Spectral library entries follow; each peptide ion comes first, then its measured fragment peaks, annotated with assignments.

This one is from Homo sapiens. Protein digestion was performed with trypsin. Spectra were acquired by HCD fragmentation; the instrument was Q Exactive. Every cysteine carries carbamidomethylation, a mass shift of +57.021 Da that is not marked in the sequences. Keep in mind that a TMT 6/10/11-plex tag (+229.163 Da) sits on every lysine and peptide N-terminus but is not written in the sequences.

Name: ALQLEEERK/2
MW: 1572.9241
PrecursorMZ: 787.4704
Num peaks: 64
158.136 45
159.133 37
175.119 38
176.160 61
188.160 58
230.170 999 cleaved tag
248.180 34
273.212 240 a1
301.208 484 b1
304.161 39
369.140 214
376.276 499 y1
386.297 49 a2
414.292 247 b2
431.319 41
482.226 44
515.352 106 y2-NH3
532.377 225 y2
542.351 375 b3
573.319 57
586.199 33
608.840 304
609.342 307
644.394 42 y3-NH3
655.435 135 b4
661.420 207 y3
673.388 36
708.905 65
710.409 47
757.454 35
757.953 142
770.944 42
778.462 112 prec-H2O^2
778.957 564 prec-NH3^2
784.474 159 b5
790.463 116 y4
792.591 38
902.474 34 y5-NH3
913.522 146 b6
914.514 41
916.472 46
919.502 42 y5
920.510 45 y5 isotope
1014.555 43
1032.590 61 y6
1042.552 55
1059.541 56
1060.550 61
1143.623 133 y7-NH3
1160.656 44 y7
1170.657 43
1199.677 40
1216.674 131
1247.661 37
1273.730 150 y8
1274.731 150 y8 isotope
1344.763 112
1398.781 44
1399.773 278
1402.796 105
1415.809 232
1416.803 939
1419.812 433
1492.470 39
Est. probability: 99%

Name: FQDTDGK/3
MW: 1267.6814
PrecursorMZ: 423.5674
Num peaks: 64
120.081 46 imm. F
136.039 25
153.066 32
157.125 102
158.092 44
171.076 101
175.119 221
175.125 23
176.160 43
181.060 25
188.159 40
189.087 23 DT-CO internal
199.072 86 DT-H2O internal
202.071 91
209.103 45
217.082 31 DT internal
227.066 24
230.066 93
230.170 866 cleaved tag
248.181 592
289.207 47
312.178 25
313.244 42
329.674 43
345.197 42
349.244 234 a1
366.190 24
367.225 43
376.275 364 y1
377.238 578 b1
383.215 233
394.265 433
402.255 26
408.906 28
430.766 24
432.229 37
433.297 999 y2
439.274 26
447.313 72
464.266 140
470.310 25
477.303 128 a2
488.271 37 b2-NH3
493.567 25
496.298 47
505.297 462 b2
519.286 27
522.322 28
530.313 127 y3-H2O
545.311 36
548.324 432 y3
555.360 105
556.356 45
556.865 34
588.352 27
603.297 139 b3-NH3
620.324 612 b3
649.371 30 y4
686.331 27
748.381 26
774.371 80
793.431 35
897.913 24
950.736 28
Est. probability: 98%